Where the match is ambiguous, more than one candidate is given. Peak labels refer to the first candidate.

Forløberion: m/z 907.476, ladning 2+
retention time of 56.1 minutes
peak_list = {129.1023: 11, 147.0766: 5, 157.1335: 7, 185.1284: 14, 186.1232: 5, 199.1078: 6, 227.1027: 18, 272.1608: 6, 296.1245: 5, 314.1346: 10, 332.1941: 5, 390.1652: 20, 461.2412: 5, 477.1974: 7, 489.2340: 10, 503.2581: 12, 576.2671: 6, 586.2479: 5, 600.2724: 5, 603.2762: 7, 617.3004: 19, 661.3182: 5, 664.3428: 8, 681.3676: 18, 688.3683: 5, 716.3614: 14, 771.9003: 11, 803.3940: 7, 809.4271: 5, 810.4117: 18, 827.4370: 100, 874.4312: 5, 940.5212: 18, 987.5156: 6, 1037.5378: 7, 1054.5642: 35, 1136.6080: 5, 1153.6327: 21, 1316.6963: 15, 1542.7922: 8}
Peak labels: 147.0766 -> y1 +Q, 332.1941 -> y3 +GK, 503.2581 -> y5 +GN, 617.3004 -> y6 +N, 827.4370 -> y8 +PI, 940.5212 -> y9 +L, 1054.5642 -> y10 +N, 1153.6327 -> y11 +V, 1316.6963 -> y12 +Y, 1542.7922 -> y14 +PE, 771.9003 -> y14++, 185.1284 -> b2 +LA, 272.1608 -> b3 +S, 661.3182 -> b6 +PEY, 874.4312 -> b8 +VN, 987.5156 -> b9 +L, 600.2724 -> y6-NH3, 810.4117 -> y8-NH3, 1037.5378 -> y10-NH3, 1136.6080 -> y11-NH3, 157.1335 -> a2, 186.1232 -> internal GK, 199.1078 -> internal PE-CO, 227.1027 -> internal PE, 296.1245 -> internal SPE-H2O, 314.1346 -> internal SPE, 390.1652 -> internal PEY, 477.1974 -> internal SPEY, 489.2340 -> internal PEYV, 603.2762 -> internal PEYVN, 716.3614 -> internal PEYVNL
First choice: LASPEYVNLPINGNGKQ
Conf.: near certain
Competing matches: none
Modifications: none; Monoisotopic mass: 1812.9370 Da; Intensity explained: 86%; Backbone bonds with an ion: 11 of 16; Source protein: Glutathione S-transferase P (GSTP1, P09211); Protein positions: 194-210; Species: Homo sapiens; Stretches of unproven order: L1-A2, P4-E5, P10-I11, G13-N14, G15-K16

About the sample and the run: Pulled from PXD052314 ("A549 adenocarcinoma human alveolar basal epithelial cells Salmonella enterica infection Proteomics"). Species in the dataset: Escherichia coli and Homo sapiens. Recorded for this sample: strain: A549; material: cells. Which protease was used? None; the peptides were measured undigested. Instrument used: Orbitrap Exploris 480. Fragmentation used: HCD.